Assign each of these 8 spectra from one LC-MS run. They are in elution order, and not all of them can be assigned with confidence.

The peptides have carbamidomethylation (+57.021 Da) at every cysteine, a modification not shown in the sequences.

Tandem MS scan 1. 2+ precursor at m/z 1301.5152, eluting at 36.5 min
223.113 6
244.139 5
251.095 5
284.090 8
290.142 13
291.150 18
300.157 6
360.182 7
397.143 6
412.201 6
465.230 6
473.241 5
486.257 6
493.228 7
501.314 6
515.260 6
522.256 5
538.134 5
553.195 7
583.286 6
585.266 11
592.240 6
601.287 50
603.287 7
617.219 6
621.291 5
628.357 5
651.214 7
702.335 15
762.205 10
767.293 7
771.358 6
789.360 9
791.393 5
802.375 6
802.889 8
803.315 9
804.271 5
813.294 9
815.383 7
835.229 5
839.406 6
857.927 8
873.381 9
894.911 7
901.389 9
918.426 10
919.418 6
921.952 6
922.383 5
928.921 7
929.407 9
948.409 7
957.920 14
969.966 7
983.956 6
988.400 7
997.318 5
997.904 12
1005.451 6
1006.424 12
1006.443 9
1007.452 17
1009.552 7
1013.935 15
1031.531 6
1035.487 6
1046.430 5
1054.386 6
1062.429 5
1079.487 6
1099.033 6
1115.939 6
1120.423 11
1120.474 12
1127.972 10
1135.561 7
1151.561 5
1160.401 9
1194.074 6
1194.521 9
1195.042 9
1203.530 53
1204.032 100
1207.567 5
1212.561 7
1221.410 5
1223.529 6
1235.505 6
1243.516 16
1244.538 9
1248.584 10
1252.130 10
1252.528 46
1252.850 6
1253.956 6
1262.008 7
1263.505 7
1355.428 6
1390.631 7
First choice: SYLEGS[Phospho]S[Phospho]DNQLKDSESTPVDDR
Est. probability: 0.55
Competing matches: S[Phospho]YLEGSS[Phospho]DNQLKDSESTPVDDR, 0.15; S[Phospho]YLEGS[Phospho]SDNQLKDSESTPVDDR, 0.10; S[Phospho]Y[Phospho]LEGSSDNQLKDSESTPVDDR, 0.05
The doubt is over which residue is modified.
Peak labels for the leading candidate: 601.287 is y5 | 1252.528 is precursor-H3PO4++ | 702.335 is y6 | 290.142 is y2 | 1120.474 is y10 | 1006.424 is y18-H3PO4++ | 918.426 is y8 | 1248.584 is y11 | 901.389 is y8-NH3 | 789.360 is y7 | 988.400 is y9-NH3 | 493.228 is b4 | 771.358 is y7-H2O | 802.375 is y14++ | 1005.451 is y9 | 583.286 is y5-H2O | 465.230 is a4

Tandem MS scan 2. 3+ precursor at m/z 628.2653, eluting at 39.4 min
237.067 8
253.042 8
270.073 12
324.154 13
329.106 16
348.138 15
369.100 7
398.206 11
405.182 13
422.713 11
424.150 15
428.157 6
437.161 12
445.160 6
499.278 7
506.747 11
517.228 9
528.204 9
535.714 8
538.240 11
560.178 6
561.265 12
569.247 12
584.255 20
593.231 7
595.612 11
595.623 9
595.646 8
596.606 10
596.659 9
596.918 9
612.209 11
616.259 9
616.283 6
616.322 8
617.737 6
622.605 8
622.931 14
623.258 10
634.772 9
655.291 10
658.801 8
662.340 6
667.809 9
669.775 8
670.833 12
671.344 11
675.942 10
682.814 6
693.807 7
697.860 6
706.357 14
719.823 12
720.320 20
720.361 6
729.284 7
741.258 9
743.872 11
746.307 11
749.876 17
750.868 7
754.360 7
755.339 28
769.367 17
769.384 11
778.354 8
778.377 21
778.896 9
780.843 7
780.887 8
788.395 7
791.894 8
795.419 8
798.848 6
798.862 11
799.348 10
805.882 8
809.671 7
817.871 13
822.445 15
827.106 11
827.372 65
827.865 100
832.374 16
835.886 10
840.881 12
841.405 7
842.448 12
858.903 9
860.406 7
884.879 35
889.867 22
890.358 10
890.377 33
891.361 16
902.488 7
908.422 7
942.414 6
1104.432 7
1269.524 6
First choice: NDGSAERPYFMS[Phospho]STLK
Est. probability: 0.40
Competing matches: NDGSAERPYFMSS[Phospho]TLK, 0.40; NDGSAERPYFMSST[Phospho]LK, 0.15
The doubt is over which residue is modified.
Peak labels for the leading candidate: 827.372 is b8 | 884.879 is y15++ | 755.339 is y12++ | 778.377 is y14-H3PO4++ | 720.320 is y11++ iso1 | 749.876 is y13-H3PO4++ | 706.357 is y12-H3PO4++ | 405.182 is b8-H2O++ | 719.823 is y11++ | 670.833 is y11-H3PO4++ | 569.247 is b10++ | 270.073 is b3-NH3 | 798.862 is y13++ | 746.307 is y6 | 398.206 is y7-H3PO4++ | 595.612 is precursor-H3PO4+++ | 655.291 is y10++ | 835.886 is y15-H3PO4++ | 634.772 is b11++ | 622.605 is precursor-NH3+++ | 795.419 is y7-H3PO4 | 729.284 is y6-NH3 | 445.160 is b5

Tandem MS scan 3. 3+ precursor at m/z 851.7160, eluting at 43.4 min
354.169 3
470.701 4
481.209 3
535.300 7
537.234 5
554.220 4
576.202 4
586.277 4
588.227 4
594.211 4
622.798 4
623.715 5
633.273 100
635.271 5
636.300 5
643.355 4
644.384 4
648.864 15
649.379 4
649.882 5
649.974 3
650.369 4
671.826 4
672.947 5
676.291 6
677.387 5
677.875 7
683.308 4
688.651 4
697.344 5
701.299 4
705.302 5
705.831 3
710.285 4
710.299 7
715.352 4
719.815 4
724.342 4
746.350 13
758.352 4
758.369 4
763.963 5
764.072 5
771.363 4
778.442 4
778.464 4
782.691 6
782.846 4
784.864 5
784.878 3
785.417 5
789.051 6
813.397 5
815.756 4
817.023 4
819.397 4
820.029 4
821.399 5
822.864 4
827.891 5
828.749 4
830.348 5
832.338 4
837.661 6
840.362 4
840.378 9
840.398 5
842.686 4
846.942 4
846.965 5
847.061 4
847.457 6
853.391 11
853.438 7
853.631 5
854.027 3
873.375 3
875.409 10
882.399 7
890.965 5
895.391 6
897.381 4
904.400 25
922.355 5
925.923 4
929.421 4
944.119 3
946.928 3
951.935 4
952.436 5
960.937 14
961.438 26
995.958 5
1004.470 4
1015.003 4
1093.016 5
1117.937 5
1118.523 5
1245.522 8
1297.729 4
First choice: EGHALGGGMEADGPASLQELPPS[Phospho]PR
Est. probability: 0.60
Peak labels: 633.273 is y5 | 961.438 is b20++ iso1 | 904.400 is b19++ | 960.937 is b20++ | 746.350 is y6 | 875.409 is y7 | 535.300 is y5-H3PO4 | 710.299 is b16-H2O++ | 895.391 is b19-H2O++ | 952.436 is b20-NH3++ | 554.220 is b12-H2O++ | 929.421 is y17-NH3++ | 951.935 is b20-H2O++ | 705.831 is y13-H2O++

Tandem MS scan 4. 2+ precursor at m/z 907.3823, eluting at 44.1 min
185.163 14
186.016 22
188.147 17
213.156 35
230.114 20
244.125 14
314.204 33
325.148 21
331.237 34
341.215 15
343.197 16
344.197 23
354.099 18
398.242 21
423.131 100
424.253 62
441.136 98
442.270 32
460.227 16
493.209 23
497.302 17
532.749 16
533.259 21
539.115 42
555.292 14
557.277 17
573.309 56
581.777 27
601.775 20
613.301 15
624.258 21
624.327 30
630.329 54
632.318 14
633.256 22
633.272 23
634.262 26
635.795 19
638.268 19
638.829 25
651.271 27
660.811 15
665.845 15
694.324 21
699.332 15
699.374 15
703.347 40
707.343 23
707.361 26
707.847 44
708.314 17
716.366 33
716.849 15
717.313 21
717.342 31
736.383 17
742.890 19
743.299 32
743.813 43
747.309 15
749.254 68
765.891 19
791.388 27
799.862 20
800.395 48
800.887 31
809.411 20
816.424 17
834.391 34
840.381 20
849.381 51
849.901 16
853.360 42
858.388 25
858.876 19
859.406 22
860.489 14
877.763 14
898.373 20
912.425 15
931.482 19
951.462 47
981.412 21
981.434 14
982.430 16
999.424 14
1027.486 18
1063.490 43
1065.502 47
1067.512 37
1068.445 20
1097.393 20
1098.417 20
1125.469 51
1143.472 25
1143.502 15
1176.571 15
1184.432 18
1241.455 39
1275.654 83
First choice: VLTQMGSPHNPISS[Phospho]VS[Phospho]
Est. probability: 0.75
Competing matches: VLTQMGSPHNPIS[Phospho]S[Phospho]VS, 0.15; VLTQMGSPHNPIS[Phospho]SVS[Phospho], 0.05
The doubt is over which residue is modified.
Peak labels for the leading candidate: 441.136 is y4-H3PO4 | 1275.654 is b12 | 749.254 is y6 | 424.253 is b4-H2O | 573.309 is b5 | 630.329 is b6 | 1065.502 is b10 | 951.462 is b9 | 539.115 is y4 | 1241.455 is y11 | 213.156 is b2 | 314.204 is b3 | 716.366 is b14-H3PO4++ | 442.270 is b4 | 581.777 is b11++ | 651.271 is y6-H3PO4 | 858.388 is precursor-H3PO4++ | 1143.472 is y11-H3PO4 | 186.016 is y1 | 533.259 is b10++ | 1097.393 is y9 | 898.373 is precursor-H2O++ | 765.891 is b15-H3PO4++ | 1184.432 is y10 | 354.099 is y3-H3PO4 | 343.197 is int(LTQ) | 613.301 is b6-NH3 | 555.292 is b5-H2O | 185.163 is a2 | 999.424 is y9-H3PO4

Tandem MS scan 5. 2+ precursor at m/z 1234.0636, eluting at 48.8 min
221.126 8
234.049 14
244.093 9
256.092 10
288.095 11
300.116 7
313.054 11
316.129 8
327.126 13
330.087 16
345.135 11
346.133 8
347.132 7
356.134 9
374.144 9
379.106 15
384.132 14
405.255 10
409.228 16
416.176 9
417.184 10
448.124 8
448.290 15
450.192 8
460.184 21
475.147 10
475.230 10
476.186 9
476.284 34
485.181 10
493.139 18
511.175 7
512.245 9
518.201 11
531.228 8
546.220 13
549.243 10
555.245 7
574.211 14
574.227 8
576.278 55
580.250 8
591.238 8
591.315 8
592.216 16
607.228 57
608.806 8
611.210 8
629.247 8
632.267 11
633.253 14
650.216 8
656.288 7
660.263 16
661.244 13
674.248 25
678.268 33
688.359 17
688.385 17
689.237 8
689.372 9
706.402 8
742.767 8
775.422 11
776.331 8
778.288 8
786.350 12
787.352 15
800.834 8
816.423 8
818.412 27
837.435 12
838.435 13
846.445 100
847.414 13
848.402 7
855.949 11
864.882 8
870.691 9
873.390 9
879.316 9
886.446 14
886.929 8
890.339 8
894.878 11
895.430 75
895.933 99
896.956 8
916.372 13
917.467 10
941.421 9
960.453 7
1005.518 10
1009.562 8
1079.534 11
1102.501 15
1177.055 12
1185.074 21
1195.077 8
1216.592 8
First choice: DFTNEAPPAPLPDASASPLS[Phospho]PHR
Est. probability: 0.80
Competing matches: DFTNEAPPAPLPDASAS[Phospho]PLSPHR, 0.05
The doubt is over which residue is modified.
Peak labels for the leading candidate: 846.445 is y8-H3PO4 | 895.933 is y17++ iso1 | 895.430 is y17++ | 607.228 is b5 | 476.284 is int(PPAPL) | 678.268 is b6 | 460.184 is b4-H2O | 1185.074 is precursor-H3PO4++ | 688.385 is y6-H3PO4 | 409.228 is y3 | 660.263 is b6-H2O | 1102.501 is y10 | 661.244 is b6-NH3 | 775.422 is y7-H3PO4 | 416.176 is int(TNEA) | 873.390 is y7 | 1216.592 is y12-H3PO4 | 608.806 is y12-H3PO4++ | 346.133 is b3-H2O

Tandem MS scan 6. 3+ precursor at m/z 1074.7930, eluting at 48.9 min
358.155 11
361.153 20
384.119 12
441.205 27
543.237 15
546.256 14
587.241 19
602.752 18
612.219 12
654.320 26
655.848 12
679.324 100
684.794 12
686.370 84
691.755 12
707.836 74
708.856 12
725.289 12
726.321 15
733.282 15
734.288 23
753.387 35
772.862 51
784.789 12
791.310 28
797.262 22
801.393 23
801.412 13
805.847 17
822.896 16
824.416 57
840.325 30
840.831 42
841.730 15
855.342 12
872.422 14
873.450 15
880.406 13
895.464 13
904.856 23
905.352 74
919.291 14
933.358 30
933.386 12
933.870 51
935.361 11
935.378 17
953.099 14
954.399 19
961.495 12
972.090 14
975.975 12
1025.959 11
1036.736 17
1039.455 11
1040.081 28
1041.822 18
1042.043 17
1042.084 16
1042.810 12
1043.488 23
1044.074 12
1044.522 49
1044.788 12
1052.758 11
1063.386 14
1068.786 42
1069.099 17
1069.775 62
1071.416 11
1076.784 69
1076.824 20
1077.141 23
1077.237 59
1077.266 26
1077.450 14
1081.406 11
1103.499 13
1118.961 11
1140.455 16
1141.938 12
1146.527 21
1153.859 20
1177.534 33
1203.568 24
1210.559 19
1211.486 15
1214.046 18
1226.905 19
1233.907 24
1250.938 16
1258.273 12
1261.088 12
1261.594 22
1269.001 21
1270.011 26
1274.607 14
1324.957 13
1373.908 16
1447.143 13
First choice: RCPS[Phospho]TDPEEAIEDVEGPSETAADPEELAK
Est. probability: 0.60
Competing matches: RCPST[Phospho]DPEEAIEDVEGPSETAADPEELAK, 0.30
The doubt is over which residue is modified.
Peak labels for the leading candidate: 679.324 is y13++ | 686.370 is y6 | 707.836 is y14++ | 1044.522 is y10 | 1068.786 is precursor-H2O+++ | 840.831 is b14++ iso1 | 933.358 is b16++ | 840.325 is b14++ | 801.393 is y7 | 904.856 is b15++ | 797.262 is b6 | 1269.001 is b23++ | 1069.099 is precursor-NH3+++ | 1140.455 is b20++ | 733.282 is b12++ | 1211.486 is b22++ | 872.422 is y8 | 612.219 is b10++ | 1081.406 is b19-NH3++

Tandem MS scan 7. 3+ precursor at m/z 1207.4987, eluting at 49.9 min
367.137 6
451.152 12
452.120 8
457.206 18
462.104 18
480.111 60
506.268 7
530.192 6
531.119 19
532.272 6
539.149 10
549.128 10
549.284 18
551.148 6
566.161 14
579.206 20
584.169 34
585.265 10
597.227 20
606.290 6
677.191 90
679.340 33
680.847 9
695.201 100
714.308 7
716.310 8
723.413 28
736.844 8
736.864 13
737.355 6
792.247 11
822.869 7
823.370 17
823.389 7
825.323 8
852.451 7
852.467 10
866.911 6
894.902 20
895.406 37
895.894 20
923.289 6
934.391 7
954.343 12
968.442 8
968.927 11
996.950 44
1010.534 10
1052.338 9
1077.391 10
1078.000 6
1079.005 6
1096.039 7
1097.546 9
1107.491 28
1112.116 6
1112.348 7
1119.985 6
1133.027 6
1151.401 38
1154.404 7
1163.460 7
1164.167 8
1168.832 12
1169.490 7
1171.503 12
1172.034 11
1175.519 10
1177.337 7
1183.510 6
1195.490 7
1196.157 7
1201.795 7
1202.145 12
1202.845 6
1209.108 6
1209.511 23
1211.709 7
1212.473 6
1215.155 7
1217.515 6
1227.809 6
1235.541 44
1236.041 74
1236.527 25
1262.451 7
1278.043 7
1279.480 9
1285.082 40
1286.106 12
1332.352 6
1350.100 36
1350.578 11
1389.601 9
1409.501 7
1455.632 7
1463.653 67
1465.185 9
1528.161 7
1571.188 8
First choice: [Gln->pyro-Glu]-QGS[Phospho]GSSQPMEVQEGYGFGSGDDPYSSAEPHVSGVK
Est. probability: 0.75
Competing matches: [Gln->pyro-Glu]-QGSGS[Phospho]SQPMEVQEGYGFGSGDDPYSSAEPHVSGVK, 0.20
The doubt is over which residue is modified.
Peak labels for the leading candidate: 695.201 is b7 | 677.191 is b7-H2O | 1236.041 is y24++ iso1 | 1463.653 is y28++ | 480.111 is b5 | 1235.541 is y24++ | 996.950 is y20++ | 1285.082 is y25++ | 1151.401 is b11 | 895.406 is y18++ iso1 | 679.340 is y13++ | 723.413 is y7 | 894.902 is y18++ | 597.227 is b7-H3PO4 | 462.104 is b5-H2O | 549.284 is y11++ | 736.864 is y14++ | 1171.503 is y23++ | 954.343 is b10-H3PO4 | 792.247 is b8 | 585.265 is int(PMEVQ) | 549.128 is b6-H2O | 1010.534 is y10 | 1097.546 is y11 | 1052.338 is b10 | 1279.480 is b12 | 968.442 is y19++ | 1571.188 is y30++ | 452.120 is a5 | 825.323 is b9-H3PO4 | 822.869 is y16++ | 852.451 is y8 | 714.308 is int(PMEVQE) | 1262.451 is b12-NH3 | 923.289 is b9

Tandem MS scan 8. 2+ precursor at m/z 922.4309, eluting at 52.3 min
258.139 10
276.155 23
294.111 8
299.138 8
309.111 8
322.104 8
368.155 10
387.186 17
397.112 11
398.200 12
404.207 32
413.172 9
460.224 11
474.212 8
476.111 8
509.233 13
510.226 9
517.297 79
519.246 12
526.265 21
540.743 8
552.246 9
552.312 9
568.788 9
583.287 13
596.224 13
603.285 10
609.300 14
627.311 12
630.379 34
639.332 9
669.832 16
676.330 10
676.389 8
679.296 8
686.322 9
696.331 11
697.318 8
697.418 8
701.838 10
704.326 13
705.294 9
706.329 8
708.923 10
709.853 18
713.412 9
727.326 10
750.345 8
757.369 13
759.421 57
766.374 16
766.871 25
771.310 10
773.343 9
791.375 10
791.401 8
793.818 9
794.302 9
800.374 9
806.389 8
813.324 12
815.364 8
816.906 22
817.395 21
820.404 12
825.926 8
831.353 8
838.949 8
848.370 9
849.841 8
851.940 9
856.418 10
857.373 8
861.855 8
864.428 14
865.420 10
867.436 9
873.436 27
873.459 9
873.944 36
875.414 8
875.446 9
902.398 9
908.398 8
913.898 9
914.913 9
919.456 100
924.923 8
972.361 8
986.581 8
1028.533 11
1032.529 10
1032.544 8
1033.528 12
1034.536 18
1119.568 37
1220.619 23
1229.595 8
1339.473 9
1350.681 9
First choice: LTNS[Phospho]QTSLCEILQEK
Est. probability: 0.99
Peak labels: 919.456 is y7 | 517.297 is y4 | 759.421 is y6 | 1119.568 is y9 | 873.944 is precursor-H3PO4++ iso1 | 630.379 is y5 | 404.207 is y3 | 873.436 is precursor-H3PO4++ | 766.871 is y13-H3PO4++ iso1 | 276.155 is y2 | 1220.619 is y10 | 816.906 is y14-H3PO4++ | 526.265 is b5-H3PO4 | 387.186 is y3-NH3 | 766.374 is y13-H3PO4++ | 627.311 is b6-H3PO4 | 398.200 is b4-H3PO4 | 397.112 is int(S[Phospho]QT) | 460.224 is y7++ | 794.302 is b7-H2O | 913.898 is precursor-NH3++ | 815.364 is y13++ | 1229.595 is b11-H3PO4 | 1032.544 is y8 | 857.373 is y14-NH3++

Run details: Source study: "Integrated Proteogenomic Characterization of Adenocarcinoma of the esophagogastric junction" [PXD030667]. Taxonomy: Homo sapiens. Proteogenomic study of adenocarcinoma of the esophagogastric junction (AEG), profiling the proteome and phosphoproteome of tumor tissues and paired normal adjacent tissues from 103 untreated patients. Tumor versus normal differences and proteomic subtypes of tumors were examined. Proteolysis: trypsin. MS instrument: autoflex.